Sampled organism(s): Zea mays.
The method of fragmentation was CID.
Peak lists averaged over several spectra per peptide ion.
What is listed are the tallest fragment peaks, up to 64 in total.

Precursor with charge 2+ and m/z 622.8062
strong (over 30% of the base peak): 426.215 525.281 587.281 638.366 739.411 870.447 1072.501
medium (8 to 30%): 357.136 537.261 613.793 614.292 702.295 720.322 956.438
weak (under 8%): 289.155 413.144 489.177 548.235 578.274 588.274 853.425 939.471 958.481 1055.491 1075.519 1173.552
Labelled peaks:
* 289.155 = y2
* 357.136 = b4-18
* 426.215 = y3
* 525.281 = y4
* 578.274 = y10-18^2
* 587.281 = y10^2
* 613.793 = prec-18^2
* 614.292 = prec-17^2
* 638.366 = y5
* 702.295 = b7-18
* 720.322 = b7
* 739.411 = y6
* 853.425 = y7-17
* 870.447 = y7
* 939.471 = y8-18
* 956.438 = b9
* 1055.491 = y9-17
* 1072.501 = y9
* 1173.552 = y10
Candidate: ATN(+0.98)SMTLVHNR (very high)
Modifications: deamidation on N3
Elemental formula: C50H85N17O18S
Calculated mass: 1243.5979 Da
Cleavages seen: 8 of 10
Stretches of unproven order: N3-S4, N10-R11